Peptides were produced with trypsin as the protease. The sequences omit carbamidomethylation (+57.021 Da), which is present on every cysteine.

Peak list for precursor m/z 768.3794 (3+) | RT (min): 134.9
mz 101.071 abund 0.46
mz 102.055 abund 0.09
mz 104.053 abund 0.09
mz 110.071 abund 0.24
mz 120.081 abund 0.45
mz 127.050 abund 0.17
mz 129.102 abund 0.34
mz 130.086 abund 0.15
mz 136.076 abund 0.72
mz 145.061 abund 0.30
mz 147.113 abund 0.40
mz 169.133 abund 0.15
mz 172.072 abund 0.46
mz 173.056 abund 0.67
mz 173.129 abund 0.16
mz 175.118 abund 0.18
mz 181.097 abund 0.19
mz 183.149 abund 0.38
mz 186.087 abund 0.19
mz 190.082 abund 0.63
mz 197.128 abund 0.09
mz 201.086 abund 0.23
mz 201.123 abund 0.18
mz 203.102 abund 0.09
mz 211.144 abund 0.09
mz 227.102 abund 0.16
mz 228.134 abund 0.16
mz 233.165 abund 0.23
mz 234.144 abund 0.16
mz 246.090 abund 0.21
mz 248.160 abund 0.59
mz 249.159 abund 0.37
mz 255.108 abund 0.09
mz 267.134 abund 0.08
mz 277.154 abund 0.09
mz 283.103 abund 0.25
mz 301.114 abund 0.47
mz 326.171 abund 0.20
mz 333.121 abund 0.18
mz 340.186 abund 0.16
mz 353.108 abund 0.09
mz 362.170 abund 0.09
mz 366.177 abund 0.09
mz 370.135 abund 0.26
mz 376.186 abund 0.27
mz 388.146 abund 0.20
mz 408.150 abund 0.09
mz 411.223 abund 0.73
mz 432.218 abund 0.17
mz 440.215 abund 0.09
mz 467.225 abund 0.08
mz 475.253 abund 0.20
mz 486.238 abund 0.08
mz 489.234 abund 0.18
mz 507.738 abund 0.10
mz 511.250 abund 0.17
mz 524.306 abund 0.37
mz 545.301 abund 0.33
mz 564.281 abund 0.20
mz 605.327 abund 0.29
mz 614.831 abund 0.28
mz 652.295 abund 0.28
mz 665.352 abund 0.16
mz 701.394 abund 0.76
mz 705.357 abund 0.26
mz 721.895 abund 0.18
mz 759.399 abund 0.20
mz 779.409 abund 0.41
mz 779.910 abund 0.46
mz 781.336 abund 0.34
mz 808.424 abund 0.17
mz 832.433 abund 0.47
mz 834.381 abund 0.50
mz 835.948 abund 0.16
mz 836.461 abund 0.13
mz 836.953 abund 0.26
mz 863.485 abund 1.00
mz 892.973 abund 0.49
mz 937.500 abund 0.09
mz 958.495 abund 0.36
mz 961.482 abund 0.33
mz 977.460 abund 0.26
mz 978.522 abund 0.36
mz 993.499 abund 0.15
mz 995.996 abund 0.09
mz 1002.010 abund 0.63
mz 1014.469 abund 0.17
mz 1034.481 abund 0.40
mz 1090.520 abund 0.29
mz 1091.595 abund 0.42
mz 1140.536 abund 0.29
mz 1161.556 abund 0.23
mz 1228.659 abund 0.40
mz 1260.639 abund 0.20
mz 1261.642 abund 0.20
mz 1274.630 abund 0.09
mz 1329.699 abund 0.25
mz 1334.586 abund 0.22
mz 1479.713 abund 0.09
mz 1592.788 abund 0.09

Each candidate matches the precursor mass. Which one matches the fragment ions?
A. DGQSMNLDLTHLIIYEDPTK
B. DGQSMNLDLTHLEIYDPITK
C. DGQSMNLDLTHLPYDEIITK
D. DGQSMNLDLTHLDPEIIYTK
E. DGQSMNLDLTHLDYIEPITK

D; DGQSMNLDLTHLDPEIIYTK. Totals of matched b and y ions: 17 for A, 17 for B, 17 for C, 20 for D and 18 for E.

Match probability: 0.99
Explained peaks:
ion	m/z
y7	863.485
y3	411.223
immonium Y	136.076
b2	173.056
y17^2	1002.010
y2	248.160
y15^2	892.973
b3	301.114
immonium Q	101.071
y13^2 iso1	779.910
y9	1091.595
y13^2	779.409
y1	147.113
y10	1228.659
y4	524.306
IY-CO internal	249.159
y8	978.522
y16^2	958.495
y1-H2O	129.102
y8-NH3	961.482
a2	145.061
y10^2	614.831
b4-H2O	370.135
y11	1329.699
b3-H2O	283.103
immonium H	110.071
MN internal	246.090
b4	388.146
LDP internal	326.171
GQ internal	186.087
SMN internal	333.121
y12^2	721.895
y14^2	835.948
NL internal	228.134
PEI internal	340.186
y11^2	665.352
PE internal	227.102
y1-NH3	130.086
y17-NH3^2	993.499
immonium M	104.053
HLD internal	366.177
IY internal	277.154
immonium E	102.055
DLTH internal	467.225